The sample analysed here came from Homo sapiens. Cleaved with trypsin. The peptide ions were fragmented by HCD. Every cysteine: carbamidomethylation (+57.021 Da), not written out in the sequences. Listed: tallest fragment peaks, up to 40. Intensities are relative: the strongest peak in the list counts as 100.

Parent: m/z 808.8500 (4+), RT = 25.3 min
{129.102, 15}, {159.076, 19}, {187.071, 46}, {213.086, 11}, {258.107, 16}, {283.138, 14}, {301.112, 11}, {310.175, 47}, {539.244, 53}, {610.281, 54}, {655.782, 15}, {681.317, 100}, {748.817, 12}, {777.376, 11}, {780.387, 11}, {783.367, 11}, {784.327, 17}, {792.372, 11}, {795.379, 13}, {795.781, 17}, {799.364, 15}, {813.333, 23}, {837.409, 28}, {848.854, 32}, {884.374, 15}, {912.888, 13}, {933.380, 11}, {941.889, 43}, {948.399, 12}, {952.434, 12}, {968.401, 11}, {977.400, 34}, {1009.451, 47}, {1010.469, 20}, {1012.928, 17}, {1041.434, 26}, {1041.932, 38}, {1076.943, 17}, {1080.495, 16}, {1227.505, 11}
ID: DAAPGGGHHQAGPGQGGDEGEAAGAAGDGVAAGGDYK
Conf.: highly likely
PTMs: none; Molecular formula: C131H194N44O53; Error: -4.0 ppm; Backbone bonds with an ion: 17 of 36; Neutral mass: 3231.371 Da
Marked peaks:
ion	m/z
y1-H2O	129.102
a2	159.076
b2	187.071
b3	258.107
internal PGQ	283.138
internal AGDG	301.112
y2	310.175
y5	539.244
y6	610.281
y7	681.317
y8	780.387
b18^2	784.327
y9	837.409
b19^2	848.854
b21-NH3^2	933.380
b21^2	941.889
y10	952.434
b22-H2O^2	968.401
b22^2	977.400
y11	1009.451
b23^2	1012.928
b24^2	1041.434
b24^2 M+1	1041.932
b25^2	1076.943
y12	1080.495